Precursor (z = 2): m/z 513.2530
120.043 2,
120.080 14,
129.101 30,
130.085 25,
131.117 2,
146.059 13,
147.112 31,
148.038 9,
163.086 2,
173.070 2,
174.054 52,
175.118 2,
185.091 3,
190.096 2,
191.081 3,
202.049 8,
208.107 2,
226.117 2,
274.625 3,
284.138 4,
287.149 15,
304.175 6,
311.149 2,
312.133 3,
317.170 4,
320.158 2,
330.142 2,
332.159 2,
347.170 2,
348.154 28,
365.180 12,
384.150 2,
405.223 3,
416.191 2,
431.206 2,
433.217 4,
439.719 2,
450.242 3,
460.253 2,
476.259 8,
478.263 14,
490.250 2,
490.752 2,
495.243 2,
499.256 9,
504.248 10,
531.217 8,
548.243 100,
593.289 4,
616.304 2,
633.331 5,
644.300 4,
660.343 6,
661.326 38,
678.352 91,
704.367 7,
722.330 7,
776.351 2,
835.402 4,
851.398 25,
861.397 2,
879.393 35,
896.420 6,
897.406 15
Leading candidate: FREDLW(diox)K, probability 0.90
Bonds covered: 6 of 6; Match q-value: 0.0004; Protein: coproporphyrinogen oxidase (Fjoh_0950, A5FLD4); Location: 29-35; Measured neutral mass: 1024.491 Da; Order taken from the database: none
Marked peaks: 120.080 -> immonium F; 129.101 -> y1-H2O; 130.085 -> y1-NH3; 147.112 -> y1; 274.625 -> b4(2+); 287.149 -> b2-NH3; 304.175 -> b2; 332.159 -> int. LW(diox); 347.170 -> y2-H2O; 348.154 -> y2-NH3; 365.180 -> y2; 405.223 -> a3; 416.191 -> b3-NH3; 431.206 -> y6-NH3(2+); 433.217 -> b3; 439.719 -> y6(2+); 460.253 -> y3-H2O; 478.263 -> y3; 504.248 -> precursor-H2O(2+); 531.217 -> b4-NH3; 548.243 -> b4; 593.289 -> y4; 633.331 -> a5; 644.300 -> b5-NH3; 661.326 -> b5; 722.330 -> y5; 851.398 -> a6; 879.393 -> b6

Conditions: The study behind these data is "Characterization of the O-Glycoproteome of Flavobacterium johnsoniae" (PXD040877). Taxon: Flavobacterium johnsoniae UW101. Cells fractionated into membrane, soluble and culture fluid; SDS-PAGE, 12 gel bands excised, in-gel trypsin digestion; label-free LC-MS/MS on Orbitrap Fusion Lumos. Sample conditions: strain: UW101; material: soluble fraction; extract: SDS-PAGE gel bands, trypsin digest. The proteins were cleaved with trypsin. Tandem mass spectra were obtained on Orbitrap Fusion Lumos.